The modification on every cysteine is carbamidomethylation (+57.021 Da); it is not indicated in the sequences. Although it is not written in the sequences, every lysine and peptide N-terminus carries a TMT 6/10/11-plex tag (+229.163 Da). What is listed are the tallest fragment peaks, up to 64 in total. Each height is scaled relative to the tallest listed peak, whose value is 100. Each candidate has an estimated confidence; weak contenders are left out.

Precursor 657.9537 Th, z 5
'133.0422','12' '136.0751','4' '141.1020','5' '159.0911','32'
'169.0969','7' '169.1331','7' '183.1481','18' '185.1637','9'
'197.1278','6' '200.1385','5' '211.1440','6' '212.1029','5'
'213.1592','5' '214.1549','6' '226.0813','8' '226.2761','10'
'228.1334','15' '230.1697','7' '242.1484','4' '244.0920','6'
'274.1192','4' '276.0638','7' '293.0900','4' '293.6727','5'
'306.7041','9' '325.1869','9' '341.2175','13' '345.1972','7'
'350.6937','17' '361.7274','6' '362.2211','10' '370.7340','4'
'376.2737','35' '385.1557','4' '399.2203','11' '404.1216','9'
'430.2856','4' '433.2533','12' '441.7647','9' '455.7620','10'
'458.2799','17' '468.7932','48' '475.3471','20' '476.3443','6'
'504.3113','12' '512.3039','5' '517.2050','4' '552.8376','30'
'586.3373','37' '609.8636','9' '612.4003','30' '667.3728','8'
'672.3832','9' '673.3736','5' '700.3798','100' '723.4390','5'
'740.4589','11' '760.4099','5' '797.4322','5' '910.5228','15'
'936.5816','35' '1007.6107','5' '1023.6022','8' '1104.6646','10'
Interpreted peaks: 133.0422 imm C(cam) | 141.1020 internal PA-CO | 159.0911 imm W | 169.0969 internal PA | 169.1331 internal PV-CO | 183.1481 internal PI-CO | 185.1637 internal IV-CO | 197.1278 internal PV | 200.1385 internal VQ-CO | 211.1440 internal PI | 212.1029 internal NP | 213.1592 internal IV | 214.1549 internal LQ-CO | 228.1334 internal VQ | 230.1697 whole tag | 242.1484 internal LQ | 244.0920 internal DQ | 274.1192 internal LC | 276.0638 internal CD | 306.7041 y3^2 | 325.1869 internal NPI | 341.2175 internal IVQ | 345.1972 b1 | 362.2211 y4-NH3^2 | 370.7340 y4^2 | 376.2737 y1 | 404.1216 internal CDQ | 430.2856 a2 | 458.2799 b2 | 468.7932 y6^2 | 475.3471 y2 | 504.3113 y7^2 | 517.2050 internal QLCD | 552.8376 y8^2 | 586.3373 b3 | 609.8636 y9^2 | 612.4003 y3 | 667.3728 y10^2 | 672.3832 a4 | 700.3798 b4 | 723.4390 y4-NH3 | 740.4589 y4 | 760.4099 y11^2 | 797.4322 b5 | 910.5228 b6 | 936.5816 y6 | 1007.6107 y7 | 1023.6022 b7 | 1104.6646 y8
Best hit: DLQNPIIVQLCDQWDNPAPVQHVK, 99%
Modified residues: only the fixed ones; Molecular formula: C141[13C]8H235N37[15N]2O42S; Calculated monoisotopic mass: 3284.7382 Da; Precursor error: -1.8 ppm; Bond coverage: 17 of 23; Taxon: Homo sapiens; Residues whose order the peaks leave open: V8-Q13, P19-V20

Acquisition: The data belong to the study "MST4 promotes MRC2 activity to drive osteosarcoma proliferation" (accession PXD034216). This sample is of Homo sapiens origin. Experimental condition: strain: SaOS-2; material: osteosarcoma cells; tmt mix: MST4 overexpression and empty vector control, three replicates each. Proteins were digested with trypsin. Fragmentation: HCD; instrument: Orbitrap Fusion.